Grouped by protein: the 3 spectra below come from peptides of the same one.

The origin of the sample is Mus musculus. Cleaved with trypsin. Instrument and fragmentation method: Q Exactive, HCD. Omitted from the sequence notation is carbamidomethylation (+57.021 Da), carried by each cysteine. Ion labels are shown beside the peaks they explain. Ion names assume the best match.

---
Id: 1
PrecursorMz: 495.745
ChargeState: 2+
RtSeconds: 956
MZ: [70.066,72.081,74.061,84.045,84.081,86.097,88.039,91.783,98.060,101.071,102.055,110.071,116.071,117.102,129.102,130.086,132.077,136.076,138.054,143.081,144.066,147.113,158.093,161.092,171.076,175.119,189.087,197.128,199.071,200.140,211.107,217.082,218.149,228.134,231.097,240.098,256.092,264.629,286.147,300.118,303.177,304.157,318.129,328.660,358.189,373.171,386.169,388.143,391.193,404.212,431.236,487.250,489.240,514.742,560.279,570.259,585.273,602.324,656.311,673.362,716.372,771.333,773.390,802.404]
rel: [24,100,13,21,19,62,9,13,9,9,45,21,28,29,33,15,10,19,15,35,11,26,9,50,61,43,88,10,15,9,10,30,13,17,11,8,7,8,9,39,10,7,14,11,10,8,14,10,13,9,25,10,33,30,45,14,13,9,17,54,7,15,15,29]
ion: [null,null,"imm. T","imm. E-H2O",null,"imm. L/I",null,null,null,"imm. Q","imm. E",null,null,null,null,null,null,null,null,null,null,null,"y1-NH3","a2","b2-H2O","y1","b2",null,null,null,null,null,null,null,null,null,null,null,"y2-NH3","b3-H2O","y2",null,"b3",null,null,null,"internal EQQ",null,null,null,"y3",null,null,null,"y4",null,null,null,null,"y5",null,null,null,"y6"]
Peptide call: STELEQQR (99%)

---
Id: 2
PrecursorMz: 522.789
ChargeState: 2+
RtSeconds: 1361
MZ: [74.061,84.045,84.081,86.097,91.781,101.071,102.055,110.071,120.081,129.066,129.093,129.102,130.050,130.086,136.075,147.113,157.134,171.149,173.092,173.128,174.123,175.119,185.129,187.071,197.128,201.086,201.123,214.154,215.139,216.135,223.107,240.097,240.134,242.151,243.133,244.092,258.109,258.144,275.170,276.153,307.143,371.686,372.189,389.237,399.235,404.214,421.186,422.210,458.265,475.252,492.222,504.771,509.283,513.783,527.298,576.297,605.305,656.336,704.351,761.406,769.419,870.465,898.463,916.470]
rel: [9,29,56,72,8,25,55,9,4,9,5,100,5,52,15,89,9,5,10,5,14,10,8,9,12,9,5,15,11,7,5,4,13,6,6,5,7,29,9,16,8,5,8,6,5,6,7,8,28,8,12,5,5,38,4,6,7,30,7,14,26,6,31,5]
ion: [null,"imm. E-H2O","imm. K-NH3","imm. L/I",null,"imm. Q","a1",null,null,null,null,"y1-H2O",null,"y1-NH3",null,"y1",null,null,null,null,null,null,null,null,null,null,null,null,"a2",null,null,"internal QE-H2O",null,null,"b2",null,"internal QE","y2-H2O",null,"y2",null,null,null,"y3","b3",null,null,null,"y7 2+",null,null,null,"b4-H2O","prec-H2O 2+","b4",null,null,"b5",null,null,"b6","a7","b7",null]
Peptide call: ELRQELEK (99%)

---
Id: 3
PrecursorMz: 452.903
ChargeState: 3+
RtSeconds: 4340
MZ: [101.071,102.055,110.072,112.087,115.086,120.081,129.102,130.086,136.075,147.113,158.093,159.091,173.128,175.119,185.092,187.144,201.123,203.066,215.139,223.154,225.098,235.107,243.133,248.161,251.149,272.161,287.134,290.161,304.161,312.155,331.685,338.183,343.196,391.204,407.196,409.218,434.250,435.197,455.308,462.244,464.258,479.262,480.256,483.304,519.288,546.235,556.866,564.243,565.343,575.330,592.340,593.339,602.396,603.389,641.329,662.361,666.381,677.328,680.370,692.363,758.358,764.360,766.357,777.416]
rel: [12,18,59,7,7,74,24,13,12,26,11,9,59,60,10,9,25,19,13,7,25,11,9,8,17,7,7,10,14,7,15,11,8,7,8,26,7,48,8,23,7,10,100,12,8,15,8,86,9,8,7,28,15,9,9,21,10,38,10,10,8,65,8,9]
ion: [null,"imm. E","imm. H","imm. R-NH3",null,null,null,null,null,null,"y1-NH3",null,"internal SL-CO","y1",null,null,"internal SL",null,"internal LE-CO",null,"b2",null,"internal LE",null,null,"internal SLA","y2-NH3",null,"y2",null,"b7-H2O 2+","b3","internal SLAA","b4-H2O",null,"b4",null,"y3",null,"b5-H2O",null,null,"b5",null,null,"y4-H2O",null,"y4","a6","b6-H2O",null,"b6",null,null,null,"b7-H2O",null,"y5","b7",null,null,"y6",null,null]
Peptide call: HSLAAISLEMER (99%)

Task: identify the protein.
Rootletin (Crocc, Q8CJ40).